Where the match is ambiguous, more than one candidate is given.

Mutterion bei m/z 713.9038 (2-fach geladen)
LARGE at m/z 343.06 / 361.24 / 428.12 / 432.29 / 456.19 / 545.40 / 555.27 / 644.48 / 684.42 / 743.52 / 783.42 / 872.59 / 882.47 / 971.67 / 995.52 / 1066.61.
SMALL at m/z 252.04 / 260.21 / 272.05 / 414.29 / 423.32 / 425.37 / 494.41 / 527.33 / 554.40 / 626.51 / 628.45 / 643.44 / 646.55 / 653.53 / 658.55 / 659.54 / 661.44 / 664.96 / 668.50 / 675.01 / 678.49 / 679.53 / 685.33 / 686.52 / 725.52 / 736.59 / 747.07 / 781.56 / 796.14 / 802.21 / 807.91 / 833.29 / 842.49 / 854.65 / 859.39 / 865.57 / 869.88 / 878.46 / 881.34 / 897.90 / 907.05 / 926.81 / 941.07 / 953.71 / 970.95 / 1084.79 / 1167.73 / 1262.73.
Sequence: (-17.03)-QC(+57.02)AIVEVVLATIK, very high, 99%
Formula: C64H111N15O19S; Mass error: +2.0 ppm; Protein match: Protein unc-13 homolog C (Unc13c, Q8K0T7); Protein positions: 1970-1982; Organism: Mus musculus
Fragment annotation: 260.21 -> y2 | 361.24 -> y3 | 432.29 -> y4 | 545.40 -> y5 | 644.48 -> y6 | 743.52 -> y7 | 872.59 -> y8 | 971.67 -> y9 | 1084.79 -> y10 | 658.55 -> y12²⁺ | 272.05 -> b2 | 343.06 -> b3 | 456.19 -> b4 | 555.27 -> b5 | 684.42 -> b6 | 783.42 -> b7 | 882.47 -> b8 | 995.52 -> b9 | 1066.61 -> b10 | 1167.73 -> b11 | 414.29 -> y4-H2O | 626.51 -> y6-H2O | 725.52 -> y7-H2O | 854.65 -> y8-H2O | 953.71 -> y9-H2O | 1262.73 -> b12-H2O | 527.33 -> a5 | 428.12 -> a4 or y8-H2O²⁺ | 685.33 -> b6+i

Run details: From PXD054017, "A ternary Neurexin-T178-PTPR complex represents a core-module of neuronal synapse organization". Species in the dataset: Mus musculus and Rattus norvegicus. Recorded for this sample: material: brain membrane fraction; treatment: affinity purification with anti-NRX1-3; method: Orbitrap Elite, CID top10. Cleaved with trypsin. Spectra were acquired by CID fragmentation. Fragment m/z values are accurate only to about 0.5.